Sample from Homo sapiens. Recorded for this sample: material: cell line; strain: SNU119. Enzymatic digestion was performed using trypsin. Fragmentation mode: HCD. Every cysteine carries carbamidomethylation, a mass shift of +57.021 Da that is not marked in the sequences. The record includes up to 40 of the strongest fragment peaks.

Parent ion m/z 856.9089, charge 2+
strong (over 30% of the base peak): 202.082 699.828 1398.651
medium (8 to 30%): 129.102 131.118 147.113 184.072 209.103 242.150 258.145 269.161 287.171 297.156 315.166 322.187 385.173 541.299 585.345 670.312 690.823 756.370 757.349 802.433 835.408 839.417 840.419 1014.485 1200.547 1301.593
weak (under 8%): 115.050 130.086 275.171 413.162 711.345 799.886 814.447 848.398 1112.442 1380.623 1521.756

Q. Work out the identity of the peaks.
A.
y1 +K: 147.113
y2 +Q: 275.171
y5 +HEE: 670.312
y6 +S: 757.349
y9 +GSI: 1014.485
y11 +GE: 1200.547
y12 +T: 1301.593
y13 +P: 1398.651
y13++: 699.828
y14++ +L: 756.370
y15++ +S: 799.886
b1 +(+43.01)-A: 115.050
b2 +S: 202.082
b3 +L: 315.166
y1-H2O: 129.102
y1-NH3: 130.086
y2-NH3: 258.145
y13-H2O++: 690.823
b2-H2O: 184.072
b3-H2O: 297.156
a3: 287.171
precursor-NH3++: 848.398
internal PTGE: 385.173

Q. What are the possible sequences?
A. (+43.01)-ASLPTGEGSISHEEQK, 99%

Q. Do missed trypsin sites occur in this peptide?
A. No missed cleavages.

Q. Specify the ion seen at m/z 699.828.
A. The peak at m/z 699.828 belongs to y13++, i.e. the last 13 residues (PTGEGSISHEEQK), charge 2+.